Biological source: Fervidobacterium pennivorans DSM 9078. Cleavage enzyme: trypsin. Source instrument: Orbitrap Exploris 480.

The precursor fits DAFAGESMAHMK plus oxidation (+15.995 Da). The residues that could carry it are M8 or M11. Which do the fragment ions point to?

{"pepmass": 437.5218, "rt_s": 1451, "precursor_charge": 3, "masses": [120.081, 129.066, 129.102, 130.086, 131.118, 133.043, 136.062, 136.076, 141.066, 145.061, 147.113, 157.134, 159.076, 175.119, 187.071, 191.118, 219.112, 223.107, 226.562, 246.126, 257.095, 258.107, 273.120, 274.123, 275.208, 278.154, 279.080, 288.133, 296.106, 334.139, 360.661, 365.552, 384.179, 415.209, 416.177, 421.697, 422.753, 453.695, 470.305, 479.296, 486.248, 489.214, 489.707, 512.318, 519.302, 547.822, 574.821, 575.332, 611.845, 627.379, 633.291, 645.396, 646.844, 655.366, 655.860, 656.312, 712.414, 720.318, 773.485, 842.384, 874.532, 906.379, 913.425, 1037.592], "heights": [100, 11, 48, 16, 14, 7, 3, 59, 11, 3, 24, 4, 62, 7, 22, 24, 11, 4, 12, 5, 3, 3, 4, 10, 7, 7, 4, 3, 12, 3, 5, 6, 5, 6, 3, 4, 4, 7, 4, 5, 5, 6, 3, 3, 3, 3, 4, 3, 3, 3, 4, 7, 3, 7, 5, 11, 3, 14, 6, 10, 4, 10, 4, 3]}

Ion evidence (y2 at 278.154, y3 at 415.209 and y4 at 486.248) fits M8, not M11. The modified site is M8, giving DAFAGESM[Oxidation]AHMK.

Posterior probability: 0.99
Fragment annotation: 120.081 [Imm-F]; 129.066 [int AG]; 129.102 [y1-H2O]; 130.086 [y1-NH3]; 147.113 [y1]; 159.076 [a2]; 187.071 [b2]; 191.118 [int AF-CO]; 219.112 [int AF]; 258.107 [int AGE]; 278.154 [y2]; 334.139 [b3]; 360.661 [y6++]; 415.209 [y3]; 416.177 [y7-H2O++]; 421.697 [y8-CH4SO++]; 453.695 [y8++]; 486.248 [y4]; 489.214 [y9++]; 633.291 [y5]; 720.318 [y6]; 842.384 [y8-CH4SO]; 906.379 [y8]; 913.425 [y9-CH4SO]